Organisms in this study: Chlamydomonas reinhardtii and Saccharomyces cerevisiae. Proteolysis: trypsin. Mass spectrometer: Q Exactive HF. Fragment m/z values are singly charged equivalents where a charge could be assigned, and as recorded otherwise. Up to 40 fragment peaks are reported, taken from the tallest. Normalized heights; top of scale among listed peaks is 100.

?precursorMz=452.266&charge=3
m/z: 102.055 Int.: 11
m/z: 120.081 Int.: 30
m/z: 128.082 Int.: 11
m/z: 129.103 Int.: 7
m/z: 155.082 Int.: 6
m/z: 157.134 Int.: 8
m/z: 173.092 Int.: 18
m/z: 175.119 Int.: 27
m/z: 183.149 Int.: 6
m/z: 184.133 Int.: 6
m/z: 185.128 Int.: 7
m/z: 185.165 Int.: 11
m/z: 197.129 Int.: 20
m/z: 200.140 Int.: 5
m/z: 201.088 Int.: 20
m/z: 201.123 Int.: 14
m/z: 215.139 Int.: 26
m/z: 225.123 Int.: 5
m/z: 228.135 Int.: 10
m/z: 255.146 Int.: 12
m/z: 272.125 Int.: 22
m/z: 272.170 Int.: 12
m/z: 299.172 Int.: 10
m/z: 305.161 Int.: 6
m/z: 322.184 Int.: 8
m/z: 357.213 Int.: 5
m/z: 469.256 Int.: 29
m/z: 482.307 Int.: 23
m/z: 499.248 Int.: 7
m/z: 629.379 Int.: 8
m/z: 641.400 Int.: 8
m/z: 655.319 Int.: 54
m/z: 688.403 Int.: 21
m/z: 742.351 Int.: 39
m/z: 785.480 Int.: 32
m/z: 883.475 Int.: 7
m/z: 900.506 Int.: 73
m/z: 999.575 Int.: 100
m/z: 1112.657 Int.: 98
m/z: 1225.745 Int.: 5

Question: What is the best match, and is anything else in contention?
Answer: ELLVDRFPLPR
Conf.: very high, 99%

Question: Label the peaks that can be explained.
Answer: 999.575 y8, 1112.657 y9, 900.506 y7, 785.480 y6, 120.081 imm F, 175.119 y1, 215.139 a2, 482.307 y4, 272.170 y2, 255.146 y2-NH3, 102.055 a1, 629.379 y5, 883.475 y7-NH3, 225.123 b2-H2O, 1225.745 y10

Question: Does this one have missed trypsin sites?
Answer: Yes, 1: after R6.